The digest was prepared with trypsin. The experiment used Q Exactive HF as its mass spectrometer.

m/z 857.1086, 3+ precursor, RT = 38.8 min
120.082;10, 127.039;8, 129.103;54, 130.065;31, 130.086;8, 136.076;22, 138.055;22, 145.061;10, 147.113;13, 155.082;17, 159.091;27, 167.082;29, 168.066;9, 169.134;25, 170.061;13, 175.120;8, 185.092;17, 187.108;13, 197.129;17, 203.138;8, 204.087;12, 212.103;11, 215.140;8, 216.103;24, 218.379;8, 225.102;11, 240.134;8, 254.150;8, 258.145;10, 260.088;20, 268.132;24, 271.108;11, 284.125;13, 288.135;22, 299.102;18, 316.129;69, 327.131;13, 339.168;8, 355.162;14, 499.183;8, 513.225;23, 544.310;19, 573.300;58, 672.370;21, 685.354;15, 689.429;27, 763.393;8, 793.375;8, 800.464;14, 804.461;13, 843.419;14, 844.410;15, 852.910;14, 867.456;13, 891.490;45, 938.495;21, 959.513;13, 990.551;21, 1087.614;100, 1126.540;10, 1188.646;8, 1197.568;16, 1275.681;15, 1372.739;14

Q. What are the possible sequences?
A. SGDPGVKTTPADAPSTPVSDSSLVRK
Match confidence: very strong, 99%
Also possible: none close

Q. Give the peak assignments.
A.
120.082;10 unassigned, 127.039;8 unassigned, 129.103;54 y1-H2O, 130.065;31 unassigned, 130.086;8 y1-NH3, 136.076;22 unassigned, 138.055;22 unassigned, 145.061;10 b2, 147.113;13 y1, 155.082;17 unassigned, 159.091;27 unassigned, 167.082;29 unassigned, 168.066;9 unassigned, 169.134;25 unassigned, 170.061;13 unassigned, 175.120;8 unassigned, 185.092;17 unassigned, 187.108;13 unassigned, 197.129;17 unassigned, 203.138;8 unassigned, 204.087;12 unassigned, 212.103;11 unassigned, 215.140;8 unassigned, 216.103;24 unassigned, 218.379;8 unassigned, 225.102;11 unassigned, 240.134;8 unassigned, 254.150;8 internal PGV, 258.145;10 unassigned, 260.088;20 b3, 268.132;24 unassigned, 271.108;11 unassigned, 284.125;13 internal PAD, 288.135;22 unassigned, 299.102;18 unassigned, 316.129;69 unassigned, 327.131;13 internal GDPG, 339.168;8 unassigned, 355.162;14 internal PADA, 499.183;8 unassigned, 513.225;23 b6, 544.310;19 y10(2+), 573.300;58 unassigned, 672.370;21 unassigned, 685.354;15 unassigned, 689.429;27 y6, 763.393;8 unassigned, 793.375;8 unassigned, 800.464;14 unassigned, 804.461;13 y7, 843.419;14 b9, 844.410;15 unassigned, 852.910;14 unassigned, 867.456;13 unassigned, 891.490;45 y8, 938.495;21 unassigned, 959.513;13 unassigned, 990.551;21 y9, 1087.614;100 y10, 1126.540;10 b12, 1188.646;8 y11, 1197.568;16 b13, 1275.681;15 y12, 1372.739;14 y13

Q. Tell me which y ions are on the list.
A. y1, y6, y7, y8, y9, y10, y11, y12 and y13.

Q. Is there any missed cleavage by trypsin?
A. 2 in total, after K7 and R25.

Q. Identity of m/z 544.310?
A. The peak at m/z 544.310 is y10(2+): the last 10 residues (PVSDSSLVRK), charge 2+.

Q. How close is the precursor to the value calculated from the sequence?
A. Against the calculated m/z of 857.1083, the error is +0.3 ppm.